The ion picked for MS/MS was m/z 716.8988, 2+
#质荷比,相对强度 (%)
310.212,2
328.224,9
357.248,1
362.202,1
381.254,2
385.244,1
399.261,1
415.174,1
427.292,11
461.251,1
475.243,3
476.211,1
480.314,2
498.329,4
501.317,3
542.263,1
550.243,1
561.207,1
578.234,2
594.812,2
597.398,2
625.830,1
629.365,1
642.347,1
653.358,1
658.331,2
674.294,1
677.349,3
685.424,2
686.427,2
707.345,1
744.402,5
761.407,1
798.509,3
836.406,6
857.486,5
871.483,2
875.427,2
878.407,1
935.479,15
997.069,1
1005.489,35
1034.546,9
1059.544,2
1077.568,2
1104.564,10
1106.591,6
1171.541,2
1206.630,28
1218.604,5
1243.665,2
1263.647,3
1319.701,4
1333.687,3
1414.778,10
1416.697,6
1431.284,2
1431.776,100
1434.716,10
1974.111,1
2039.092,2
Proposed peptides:
1. LITAVVM(ox)K(hib)NWR [good, 90%]
Mods: oxidation on M7 and hydroxyisobutyrylation on K8; Source protein: Protein transport protein Sec31A (Sec31a, Q3UPL0); Protein positions: 627-637; Protein's organism: Mus musculus
Assigned peaks:
y9	1206.630
y6	935.479
y7	1034.546
b3	328.224
y5	836.406
b5	498.329
y3	475.243
b4-H2O	381.254
y9-H2O++	594.812
b3-H2O	310.212
y6-CH4SO	871.483
b6	597.398
b5-H2O	480.314
internal ITAV	385.244
b4	399.261

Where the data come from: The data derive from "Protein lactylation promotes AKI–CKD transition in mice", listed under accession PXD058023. Taxonomy: Mus musculus. Conditions of this sample: material: kidney. Proteolysis: trypsin. The experiment used timsTOF Pro as its mass spectrometer. Note that fragments of known charge are reported as if singly charged.